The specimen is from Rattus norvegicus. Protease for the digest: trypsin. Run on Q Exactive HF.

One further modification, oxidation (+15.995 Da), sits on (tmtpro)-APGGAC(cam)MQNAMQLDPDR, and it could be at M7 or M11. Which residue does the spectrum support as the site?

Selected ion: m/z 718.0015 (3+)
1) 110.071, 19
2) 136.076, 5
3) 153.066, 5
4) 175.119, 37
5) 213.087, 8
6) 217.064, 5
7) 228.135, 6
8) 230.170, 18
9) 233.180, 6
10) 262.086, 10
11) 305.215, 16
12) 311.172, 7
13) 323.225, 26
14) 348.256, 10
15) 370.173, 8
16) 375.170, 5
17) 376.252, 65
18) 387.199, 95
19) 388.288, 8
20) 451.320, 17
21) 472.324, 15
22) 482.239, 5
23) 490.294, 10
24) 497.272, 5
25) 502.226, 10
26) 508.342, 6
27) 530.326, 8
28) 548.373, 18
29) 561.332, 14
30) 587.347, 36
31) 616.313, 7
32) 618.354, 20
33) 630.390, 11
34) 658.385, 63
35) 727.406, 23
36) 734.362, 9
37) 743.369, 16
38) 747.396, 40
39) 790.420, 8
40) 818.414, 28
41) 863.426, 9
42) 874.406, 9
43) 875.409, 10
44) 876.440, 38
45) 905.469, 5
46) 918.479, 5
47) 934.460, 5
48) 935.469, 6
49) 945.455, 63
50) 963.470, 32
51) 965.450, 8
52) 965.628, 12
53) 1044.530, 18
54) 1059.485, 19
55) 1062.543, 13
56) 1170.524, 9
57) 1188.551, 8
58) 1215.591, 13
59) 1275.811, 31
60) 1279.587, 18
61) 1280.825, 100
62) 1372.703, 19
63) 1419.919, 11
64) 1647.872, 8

It is on M7, making the peptide (tmtpro)-APGGAC(cam)M(ox)QNAMQLDPDR. Ion(s) y7 at 874.406, y8 at 945.455 and b7 at 965.450: match for M7, no match for M11.

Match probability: 99%
Assigned peaks: 175.119 y1; 213.087 int(DP); 305.215 intact tag; 348.256 a1; 370.173 y3-NH3; 376.252 b1; 387.199 y3; 502.226 y4; 530.326 b3; 587.347 b4; 630.390 a5; 658.385 b5; 743.369 y6; 790.420 a6; 818.414 b6; 874.406 y7; 875.409 y7 M+1; 945.455 y8; 965.450 b7; 1059.485 y9; 1170.524 y10-NH3